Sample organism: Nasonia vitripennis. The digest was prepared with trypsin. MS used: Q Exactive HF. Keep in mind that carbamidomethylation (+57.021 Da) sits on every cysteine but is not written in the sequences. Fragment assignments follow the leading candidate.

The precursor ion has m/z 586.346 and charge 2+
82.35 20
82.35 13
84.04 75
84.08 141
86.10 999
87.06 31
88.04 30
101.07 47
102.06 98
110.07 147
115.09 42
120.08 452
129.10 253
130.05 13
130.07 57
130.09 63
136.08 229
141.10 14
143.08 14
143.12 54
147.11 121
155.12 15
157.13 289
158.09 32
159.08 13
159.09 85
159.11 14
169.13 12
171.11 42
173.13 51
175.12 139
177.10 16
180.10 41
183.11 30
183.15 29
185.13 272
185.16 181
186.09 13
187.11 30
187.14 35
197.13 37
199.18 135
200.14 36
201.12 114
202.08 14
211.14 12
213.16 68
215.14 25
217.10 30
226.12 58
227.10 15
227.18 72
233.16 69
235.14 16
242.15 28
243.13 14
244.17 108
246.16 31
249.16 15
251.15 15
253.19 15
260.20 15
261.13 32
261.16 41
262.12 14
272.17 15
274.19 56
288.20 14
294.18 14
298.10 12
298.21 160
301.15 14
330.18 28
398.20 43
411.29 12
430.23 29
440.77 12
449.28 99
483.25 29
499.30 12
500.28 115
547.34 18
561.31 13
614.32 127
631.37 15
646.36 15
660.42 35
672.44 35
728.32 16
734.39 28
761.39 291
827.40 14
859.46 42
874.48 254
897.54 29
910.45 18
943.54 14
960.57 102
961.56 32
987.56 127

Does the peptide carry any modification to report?
No, none.

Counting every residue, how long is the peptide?
The peptide is 10 residues long.

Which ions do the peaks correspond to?
* 175.12 = y1 +R
* 274.19 = y2 +V
* 500.28 = y4 +PE
* 614.32 = y5 +N
* 761.39 = y6 +F
* 874.48 = y7 +L
* 987.56 = y8 +I
* 185.13 = b2 +AI
* 298.21 = b3 +I
* 411.29 = b4 +L
* 158.09 = y1-NH3
* 483.25 = y4-NH3
* 157.13 = a2
* 199.18 = internal II-CO
* 227.10 = internal PE
* 227.18 = internal II
* 233.16 = internal LF-CO
* 261.16 = internal LF
* 262.12 = internal FN
* 84.04 = E-H2O immonium
* 86.10 = L/I immonium
* 87.06 = N immonium
* 102.06 = E immonium
* 120.08 = F immonium

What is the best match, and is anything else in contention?
* AIILFNPEVR - very high, 99%

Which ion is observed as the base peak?
m/z 86.10 represents L/I immonium, namely the immonium ion of leucine or isoleucine.

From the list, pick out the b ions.
b2, b3 and b4.